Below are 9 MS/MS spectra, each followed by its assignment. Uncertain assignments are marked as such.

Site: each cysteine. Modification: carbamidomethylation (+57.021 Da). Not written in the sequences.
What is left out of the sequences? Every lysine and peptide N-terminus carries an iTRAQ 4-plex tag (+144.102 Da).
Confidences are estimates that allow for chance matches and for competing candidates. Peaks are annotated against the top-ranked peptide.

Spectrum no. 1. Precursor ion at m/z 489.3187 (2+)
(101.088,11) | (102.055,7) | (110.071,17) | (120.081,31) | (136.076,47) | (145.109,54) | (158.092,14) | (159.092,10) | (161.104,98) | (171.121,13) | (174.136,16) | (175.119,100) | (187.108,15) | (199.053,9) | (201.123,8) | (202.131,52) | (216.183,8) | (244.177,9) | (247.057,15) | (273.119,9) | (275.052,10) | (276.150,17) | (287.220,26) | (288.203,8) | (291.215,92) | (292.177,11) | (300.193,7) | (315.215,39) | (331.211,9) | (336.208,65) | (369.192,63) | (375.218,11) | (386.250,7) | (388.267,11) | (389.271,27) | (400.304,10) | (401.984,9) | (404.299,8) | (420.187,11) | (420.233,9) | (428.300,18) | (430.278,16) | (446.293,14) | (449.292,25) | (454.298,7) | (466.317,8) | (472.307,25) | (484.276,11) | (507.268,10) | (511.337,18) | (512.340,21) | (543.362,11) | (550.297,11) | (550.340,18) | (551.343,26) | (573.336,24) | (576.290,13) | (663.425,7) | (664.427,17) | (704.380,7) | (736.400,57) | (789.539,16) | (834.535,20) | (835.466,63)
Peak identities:
  291.215 y1 +K
  449.292 y3 +SA
  550.340 y4 +T
  663.425 y5 +L
  202.131 b1 +G
  315.215 b2 +L
  428.300 b3 +L
  511.337 b4-H2O
  174.136 a1
  287.220 a2
  400.304 a3
  145.109 intact tag
Rank 1: GLLTSAK (confidence 60%) / other (confidence 40%)

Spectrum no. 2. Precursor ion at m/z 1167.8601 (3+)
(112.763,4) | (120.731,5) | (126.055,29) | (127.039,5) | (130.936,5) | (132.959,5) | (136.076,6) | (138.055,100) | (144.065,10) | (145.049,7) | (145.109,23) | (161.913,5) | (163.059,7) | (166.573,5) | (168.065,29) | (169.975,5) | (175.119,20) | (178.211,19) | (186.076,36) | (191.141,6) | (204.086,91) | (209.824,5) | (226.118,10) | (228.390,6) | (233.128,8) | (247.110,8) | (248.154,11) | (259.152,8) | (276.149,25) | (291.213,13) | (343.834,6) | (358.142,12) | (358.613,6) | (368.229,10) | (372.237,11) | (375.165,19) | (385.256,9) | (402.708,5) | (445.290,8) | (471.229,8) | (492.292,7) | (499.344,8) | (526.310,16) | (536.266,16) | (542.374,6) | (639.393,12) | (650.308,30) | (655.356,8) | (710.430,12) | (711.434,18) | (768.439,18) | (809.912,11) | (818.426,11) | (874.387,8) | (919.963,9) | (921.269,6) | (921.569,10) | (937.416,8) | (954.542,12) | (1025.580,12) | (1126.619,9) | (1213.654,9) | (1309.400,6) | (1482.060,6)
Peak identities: nothing assigned
Rank 1: no peptide assigned

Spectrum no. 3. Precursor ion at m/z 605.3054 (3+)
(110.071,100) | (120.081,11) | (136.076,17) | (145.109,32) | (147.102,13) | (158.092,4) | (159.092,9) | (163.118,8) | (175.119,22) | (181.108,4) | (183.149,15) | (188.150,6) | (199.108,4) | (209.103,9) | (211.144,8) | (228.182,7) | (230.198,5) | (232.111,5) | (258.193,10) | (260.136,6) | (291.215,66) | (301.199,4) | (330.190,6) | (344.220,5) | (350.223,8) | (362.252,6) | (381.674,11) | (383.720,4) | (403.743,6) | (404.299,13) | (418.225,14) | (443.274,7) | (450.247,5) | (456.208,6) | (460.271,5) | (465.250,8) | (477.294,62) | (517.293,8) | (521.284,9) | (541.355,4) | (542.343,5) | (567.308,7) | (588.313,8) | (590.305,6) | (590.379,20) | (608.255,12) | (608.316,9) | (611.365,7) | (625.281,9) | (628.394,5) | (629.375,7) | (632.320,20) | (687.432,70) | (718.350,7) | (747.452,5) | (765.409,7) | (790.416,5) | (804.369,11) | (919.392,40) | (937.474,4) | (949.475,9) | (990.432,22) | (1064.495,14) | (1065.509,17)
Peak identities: nothing assigned
Rank 1: no peptide assigned

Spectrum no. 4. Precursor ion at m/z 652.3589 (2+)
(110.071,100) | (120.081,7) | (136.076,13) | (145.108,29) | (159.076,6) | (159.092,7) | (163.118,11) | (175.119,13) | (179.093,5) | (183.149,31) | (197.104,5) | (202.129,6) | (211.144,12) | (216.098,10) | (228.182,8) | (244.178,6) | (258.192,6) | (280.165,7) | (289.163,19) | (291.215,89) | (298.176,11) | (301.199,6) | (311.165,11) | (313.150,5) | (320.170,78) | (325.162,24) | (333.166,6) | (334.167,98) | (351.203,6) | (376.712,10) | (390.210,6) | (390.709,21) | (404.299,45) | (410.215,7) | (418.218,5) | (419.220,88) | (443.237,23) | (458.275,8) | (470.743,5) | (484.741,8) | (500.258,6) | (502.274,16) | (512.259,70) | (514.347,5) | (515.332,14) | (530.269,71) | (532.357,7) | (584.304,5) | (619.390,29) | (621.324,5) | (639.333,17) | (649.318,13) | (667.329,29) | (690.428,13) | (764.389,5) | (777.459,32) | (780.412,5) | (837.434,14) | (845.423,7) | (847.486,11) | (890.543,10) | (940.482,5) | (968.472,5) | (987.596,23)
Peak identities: nothing assigned
Rank 1: not identified

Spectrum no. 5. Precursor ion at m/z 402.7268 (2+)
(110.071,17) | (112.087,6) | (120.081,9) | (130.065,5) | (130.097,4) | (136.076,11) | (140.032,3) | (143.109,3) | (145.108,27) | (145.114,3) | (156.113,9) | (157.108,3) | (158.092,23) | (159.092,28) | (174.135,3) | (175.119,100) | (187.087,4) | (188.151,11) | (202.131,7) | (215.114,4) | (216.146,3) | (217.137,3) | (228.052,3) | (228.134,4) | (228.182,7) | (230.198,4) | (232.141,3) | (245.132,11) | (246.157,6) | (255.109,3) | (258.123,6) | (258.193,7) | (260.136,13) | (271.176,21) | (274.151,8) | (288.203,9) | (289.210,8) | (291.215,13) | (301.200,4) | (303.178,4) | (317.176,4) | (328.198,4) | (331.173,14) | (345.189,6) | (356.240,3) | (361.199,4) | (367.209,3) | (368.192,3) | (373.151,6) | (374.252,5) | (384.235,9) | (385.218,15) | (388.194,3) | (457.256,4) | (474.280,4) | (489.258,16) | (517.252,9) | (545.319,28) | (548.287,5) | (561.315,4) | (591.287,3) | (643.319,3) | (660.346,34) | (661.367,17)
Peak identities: nothing assigned
Rank 1: unknown

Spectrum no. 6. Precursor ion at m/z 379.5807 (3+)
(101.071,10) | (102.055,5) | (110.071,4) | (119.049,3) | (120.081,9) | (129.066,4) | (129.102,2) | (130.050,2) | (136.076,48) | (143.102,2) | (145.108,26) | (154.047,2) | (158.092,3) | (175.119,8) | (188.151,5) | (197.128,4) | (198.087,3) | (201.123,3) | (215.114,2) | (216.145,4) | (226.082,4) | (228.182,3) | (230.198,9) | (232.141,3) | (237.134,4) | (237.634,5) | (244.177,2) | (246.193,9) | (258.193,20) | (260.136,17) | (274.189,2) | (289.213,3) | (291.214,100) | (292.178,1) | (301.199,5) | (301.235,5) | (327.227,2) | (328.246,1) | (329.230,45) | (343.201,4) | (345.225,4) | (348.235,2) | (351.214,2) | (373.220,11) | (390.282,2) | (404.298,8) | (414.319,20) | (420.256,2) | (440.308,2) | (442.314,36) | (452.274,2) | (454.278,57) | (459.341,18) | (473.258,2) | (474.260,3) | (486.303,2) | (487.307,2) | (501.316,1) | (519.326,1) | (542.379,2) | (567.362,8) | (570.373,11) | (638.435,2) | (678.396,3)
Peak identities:
  291.214 y1 +K
  454.278 y2 +Y
  567.362 y3 +L
  258.193 b1 +L
  329.230 b2 +A
  442.314 b3 +L
  570.373 b4 +Q
  274.189 y1-NH3
  678.396 y4-NH3
  230.198 a1
  301.235 a2
  414.319 a3
  542.379 a4
  101.071 imm Q
  136.076 imm Y
  145.108 intact tag
Rank 1: LALQLYK (confidence 85%) / other (confidence 15%)
Precursor mass error: -0.5 ppm
Source protein: Testis-expressed protein 47 (Tex47, Q9D5W8)

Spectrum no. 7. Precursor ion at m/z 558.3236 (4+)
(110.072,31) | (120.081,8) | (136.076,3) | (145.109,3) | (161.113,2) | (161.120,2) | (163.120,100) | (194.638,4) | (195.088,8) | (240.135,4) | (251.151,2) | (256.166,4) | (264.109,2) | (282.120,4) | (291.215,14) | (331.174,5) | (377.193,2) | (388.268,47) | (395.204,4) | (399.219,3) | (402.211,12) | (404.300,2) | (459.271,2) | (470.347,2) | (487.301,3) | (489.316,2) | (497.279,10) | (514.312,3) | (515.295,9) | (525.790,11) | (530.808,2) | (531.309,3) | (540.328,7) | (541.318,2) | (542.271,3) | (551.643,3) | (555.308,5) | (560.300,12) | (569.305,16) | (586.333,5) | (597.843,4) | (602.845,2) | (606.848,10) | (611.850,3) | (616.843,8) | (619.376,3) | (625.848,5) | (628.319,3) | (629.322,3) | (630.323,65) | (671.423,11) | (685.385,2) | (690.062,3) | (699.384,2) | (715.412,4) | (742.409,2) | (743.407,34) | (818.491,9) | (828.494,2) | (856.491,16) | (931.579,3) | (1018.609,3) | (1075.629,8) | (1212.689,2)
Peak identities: nothing assigned
Rank 1: unknown

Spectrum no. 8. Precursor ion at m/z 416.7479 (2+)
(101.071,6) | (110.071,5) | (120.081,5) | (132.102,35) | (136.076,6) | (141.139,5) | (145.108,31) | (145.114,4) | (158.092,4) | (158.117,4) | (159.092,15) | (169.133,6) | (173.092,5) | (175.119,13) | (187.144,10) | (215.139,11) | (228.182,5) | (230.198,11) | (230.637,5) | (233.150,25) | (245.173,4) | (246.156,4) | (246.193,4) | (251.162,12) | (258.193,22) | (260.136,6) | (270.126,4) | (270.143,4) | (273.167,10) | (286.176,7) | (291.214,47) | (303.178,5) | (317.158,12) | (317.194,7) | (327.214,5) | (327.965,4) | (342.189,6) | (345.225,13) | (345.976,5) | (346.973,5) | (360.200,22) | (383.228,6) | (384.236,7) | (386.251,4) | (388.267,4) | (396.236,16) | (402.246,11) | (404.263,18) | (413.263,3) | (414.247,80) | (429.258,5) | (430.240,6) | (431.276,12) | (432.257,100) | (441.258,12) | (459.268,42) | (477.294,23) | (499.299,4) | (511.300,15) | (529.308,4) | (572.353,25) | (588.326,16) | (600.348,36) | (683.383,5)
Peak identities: nothing assigned
Rank 1: unidentified

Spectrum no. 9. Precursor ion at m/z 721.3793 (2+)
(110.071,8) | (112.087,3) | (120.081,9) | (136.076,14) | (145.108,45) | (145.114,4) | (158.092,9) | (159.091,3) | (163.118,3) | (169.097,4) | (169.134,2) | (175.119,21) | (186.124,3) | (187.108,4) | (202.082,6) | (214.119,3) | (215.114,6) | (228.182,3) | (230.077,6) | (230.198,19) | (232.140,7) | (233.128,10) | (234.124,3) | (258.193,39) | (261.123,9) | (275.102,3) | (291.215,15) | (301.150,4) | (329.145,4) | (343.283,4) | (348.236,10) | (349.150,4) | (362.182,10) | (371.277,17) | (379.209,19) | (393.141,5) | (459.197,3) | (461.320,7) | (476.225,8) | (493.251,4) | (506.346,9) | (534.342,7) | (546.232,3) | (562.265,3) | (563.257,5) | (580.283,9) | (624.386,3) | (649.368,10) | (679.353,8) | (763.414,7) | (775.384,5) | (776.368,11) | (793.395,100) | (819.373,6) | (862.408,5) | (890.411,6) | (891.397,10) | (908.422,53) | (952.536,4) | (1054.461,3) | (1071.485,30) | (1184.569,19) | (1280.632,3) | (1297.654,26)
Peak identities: nothing assigned
Rank 1: unknown

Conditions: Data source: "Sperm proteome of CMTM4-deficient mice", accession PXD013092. The specimen is from Mus musculus. Recorded for this sample: material: sperm; itraq mix: Cmtm4 knockout and wild type. The digesting enzyme was trypsin. Recorded on Q Exactive.